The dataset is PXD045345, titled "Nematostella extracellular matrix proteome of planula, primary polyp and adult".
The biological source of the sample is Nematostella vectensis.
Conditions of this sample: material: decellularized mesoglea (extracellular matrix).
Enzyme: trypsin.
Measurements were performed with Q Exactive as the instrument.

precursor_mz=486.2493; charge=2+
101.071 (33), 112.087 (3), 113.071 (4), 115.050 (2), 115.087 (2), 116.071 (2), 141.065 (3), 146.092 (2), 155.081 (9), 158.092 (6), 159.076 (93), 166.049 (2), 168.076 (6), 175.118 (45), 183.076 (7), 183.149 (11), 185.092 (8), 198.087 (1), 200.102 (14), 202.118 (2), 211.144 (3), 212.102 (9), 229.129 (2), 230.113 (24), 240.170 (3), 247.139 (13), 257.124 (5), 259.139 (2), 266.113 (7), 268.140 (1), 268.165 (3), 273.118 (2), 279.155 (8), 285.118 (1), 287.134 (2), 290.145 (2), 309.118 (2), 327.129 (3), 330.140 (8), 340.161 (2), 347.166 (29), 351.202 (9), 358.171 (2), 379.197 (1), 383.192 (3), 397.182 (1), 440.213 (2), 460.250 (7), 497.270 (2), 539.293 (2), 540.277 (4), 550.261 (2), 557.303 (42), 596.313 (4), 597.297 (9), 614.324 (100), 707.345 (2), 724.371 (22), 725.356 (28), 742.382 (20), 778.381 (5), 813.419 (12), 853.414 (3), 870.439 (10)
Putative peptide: TGAQGPIGDR
Estimated confidence: high
Could also be: none in contention
PTMs: none
Elemental formula: C39H66N14O15
Monoisotopic mass: 970.4832 Da
Explained intensity: 86%
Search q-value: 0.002
Source protein: Fibrillar collagen NC1 domain-containing protein (NEMVEDRAFT_v1g205652, A7S288)
Residues: 963-972
Taxon: Nematostella vectensis
Marked peaks: Q immonium 101.071; R-NH3 immonium 112.087; b2-H2O 141.065; internal GP 155.081; y1-NH3 158.092; b2 159.076; y1 175.118; internal PI-CO 183.149; internal AQ 200.102; a3 202.118; internal PI 211.144; b3-H2O 212.102; b3 230.113; internal GAQ 257.124; internal GPI 268.165; y2-NH3 273.118; y5²⁺ 279.155; y2 290.145; y3-NH3 330.140; b4-H2O 340.161; y3 347.166; b4 358.171; internal PIGD 383.192; b5-H2O 397.182; y4 460.250; y5-H2O 539.293; y5-NH3 540.277; y5 557.303; y6-H2O 596.313; y6-NH3 597.297; y6 614.324; y7-H2O 724.371; y7-NH3 725.356; y7 742.382; y8 813.419; y9-NH3 853.414; y9 870.439